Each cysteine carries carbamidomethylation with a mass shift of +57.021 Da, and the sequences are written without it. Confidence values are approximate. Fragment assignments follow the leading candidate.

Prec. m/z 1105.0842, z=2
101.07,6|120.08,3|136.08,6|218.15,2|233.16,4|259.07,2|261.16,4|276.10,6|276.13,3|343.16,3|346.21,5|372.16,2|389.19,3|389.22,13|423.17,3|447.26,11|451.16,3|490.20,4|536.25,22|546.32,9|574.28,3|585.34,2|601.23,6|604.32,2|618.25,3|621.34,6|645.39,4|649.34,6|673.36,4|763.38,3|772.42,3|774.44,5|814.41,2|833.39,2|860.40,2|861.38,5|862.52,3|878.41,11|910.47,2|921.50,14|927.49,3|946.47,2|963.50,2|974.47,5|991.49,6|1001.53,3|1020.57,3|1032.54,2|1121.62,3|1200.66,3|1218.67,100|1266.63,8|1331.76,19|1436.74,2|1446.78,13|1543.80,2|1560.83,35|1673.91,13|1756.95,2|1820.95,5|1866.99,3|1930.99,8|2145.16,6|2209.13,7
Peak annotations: 218.15 y2+ +AK | 346.21 y4+ +GA | 447.26 y5+ +T | 546.32 y6+ +V | 645.39 y7+ +V | 774.44 y8+ +E | 921.50 y9+ +F | 1020.57 y10+ +V | 1121.62 y11+ +T | 1218.67 y12+ +P | 1331.76 y13+ +L | 1446.78 y14+ +D | 1560.83 y15+ +N | 1673.91 y16+ +I | 1820.95 y17+ +M[Oxidation] | 261.16 b2+ +LF | 389.22 b3+ +Q | 536.25 b4+ +M[Oxidation] | 649.34 b5+ +I | 763.38 b6+ +N | 878.41 b7+ +D | 991.49 b8+ +L | 1200.66 y12-H2O+ | 1543.80 y15-NH3+ | 1756.95 y17-CH4SO+ | 1930.99 y18-H2O+ | 585.34 b5-CH4SO+ | 814.41 b7-CH4SO+ | 860.40 b7-H2O+ | 861.38 b7-NH3+ | 927.49 b8-CH4SO+ | 974.47 b8-NH3+ | 233.16 a2+ | 621.34 a5+ | 963.50 a8+ | 276.10 int. QM[Oxidation] | 276.13 int. FQ | 343.16 int. IND | 389.19 int. QM[Oxidation]I | 423.17 int. FQM[Oxidation] | 490.20 int. M[Oxidation]IND | 574.28 int. PTVFE | 673.36 int. PTVFEV | 101.07 Imm-Q | 120.08 Imm-F
Best match: LFQM[Oxidation]INDLPTVFEVVTGAAK
Assignment confidence: 99%
Mods: oxidation on M4
Chemical formula: C101H161N23O30S
Monoisotopic mass: 2208.1500 Da
Bonds covered: 16 of 19
Observed mass: 2208.154 Da

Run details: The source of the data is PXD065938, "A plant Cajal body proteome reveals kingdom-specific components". Sample source (organism): Nicotiana benthamiana. Experimental condition: material: leaf nuclear fractions and isolated Cajal bodies; extract: fluorescence-activated sorted nuclei and particles, crosslink reversed; method: label-free, Orbitrap Exploris 480, top20 HCD; pooled peak list. The digestion used trypsin. These are deconvoluted peaks, so an ion of higher charge, the precursor included, can appear at its 1+ m/z.